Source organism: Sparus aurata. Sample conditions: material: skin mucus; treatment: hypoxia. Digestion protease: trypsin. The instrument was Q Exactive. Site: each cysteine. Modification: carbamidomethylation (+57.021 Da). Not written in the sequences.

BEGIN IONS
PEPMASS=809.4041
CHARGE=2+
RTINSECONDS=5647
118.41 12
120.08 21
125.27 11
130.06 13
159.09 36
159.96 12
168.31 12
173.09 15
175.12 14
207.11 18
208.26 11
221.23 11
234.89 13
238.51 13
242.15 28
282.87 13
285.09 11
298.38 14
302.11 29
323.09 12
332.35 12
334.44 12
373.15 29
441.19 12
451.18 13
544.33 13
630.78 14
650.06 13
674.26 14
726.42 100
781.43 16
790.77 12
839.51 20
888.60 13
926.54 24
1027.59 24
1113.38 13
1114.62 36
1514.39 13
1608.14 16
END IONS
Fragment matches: 726.42 (y6), 1114.62 (y10), 159.09 (immonium W), 302.11 (b2), 373.15 (b3), 926.54 (y8), 1027.59 (y9), 839.51 (y7), 674.26 (b6-H2O), 175.12 (y1)
Ranking:
- WDAMSTSIPQVVQR, 99%
Modified residues: none; Monoisotopic mass: 1616.7981 Da; Mass error: -2.7 ppm; Explained intensity: 44%; Protein's organism: Sparus aurata; Measured neutral mass: 1616.794 Da